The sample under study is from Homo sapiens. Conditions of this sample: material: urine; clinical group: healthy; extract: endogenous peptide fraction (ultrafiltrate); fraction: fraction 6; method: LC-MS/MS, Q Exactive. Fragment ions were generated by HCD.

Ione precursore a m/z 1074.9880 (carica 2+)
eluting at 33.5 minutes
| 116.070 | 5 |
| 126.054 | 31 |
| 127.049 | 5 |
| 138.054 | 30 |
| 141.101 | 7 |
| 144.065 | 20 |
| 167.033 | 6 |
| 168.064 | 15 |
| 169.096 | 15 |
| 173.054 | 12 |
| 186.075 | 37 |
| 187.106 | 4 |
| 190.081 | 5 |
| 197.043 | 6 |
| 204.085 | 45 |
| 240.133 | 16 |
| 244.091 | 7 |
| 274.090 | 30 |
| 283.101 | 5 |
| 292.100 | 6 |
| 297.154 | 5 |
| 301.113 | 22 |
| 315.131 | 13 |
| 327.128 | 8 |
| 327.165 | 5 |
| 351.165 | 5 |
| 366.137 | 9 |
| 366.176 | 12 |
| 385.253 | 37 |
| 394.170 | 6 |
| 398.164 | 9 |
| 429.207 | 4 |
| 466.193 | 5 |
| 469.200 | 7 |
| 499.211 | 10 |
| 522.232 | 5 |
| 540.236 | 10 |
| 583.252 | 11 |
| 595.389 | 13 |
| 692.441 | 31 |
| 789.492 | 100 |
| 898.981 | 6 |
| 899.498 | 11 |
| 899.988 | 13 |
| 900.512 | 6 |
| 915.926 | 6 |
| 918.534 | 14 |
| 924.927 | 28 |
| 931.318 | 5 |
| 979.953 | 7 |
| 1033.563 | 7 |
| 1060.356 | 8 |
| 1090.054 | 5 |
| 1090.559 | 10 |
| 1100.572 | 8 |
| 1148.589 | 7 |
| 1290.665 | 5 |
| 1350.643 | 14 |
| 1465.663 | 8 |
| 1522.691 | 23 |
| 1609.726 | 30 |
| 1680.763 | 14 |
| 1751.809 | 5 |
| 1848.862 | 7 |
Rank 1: GDQPAASGDSDDDEPPPLPRL
Posterior probability: 0.99
Monoisotopic mass: 2147.9607 Da | Cleavages seen: 15 of 20
Fragment annotation:
internal PA-CO: 141.101
internal PA: 169.096
b2+: 173.054
internal PAA: 240.133
internal DQ: 244.091
b3-H2O+: 283.101
internal QPA: 297.154
b3+: 301.113
internal PAAS: 327.165
y3+: 385.253
b4+: 398.164
b5+: 469.200
internal PAASGD: 499.211
b6-H2O+: 522.232
b6+: 540.236
y5+: 595.389
y6+: 692.441
y7+: 789.492
y18-H2O++: 915.926
y8+: 918.534
y18++: 924.927
y19-H2O++: 979.953
y9+: 1033.563
y10+: 1148.589
y12+: 1350.643
y13+: 1465.663
y14+: 1522.691
y15+: 1609.726
y16+: 1680.763
y17+: 1751.809
y18+: 1848.862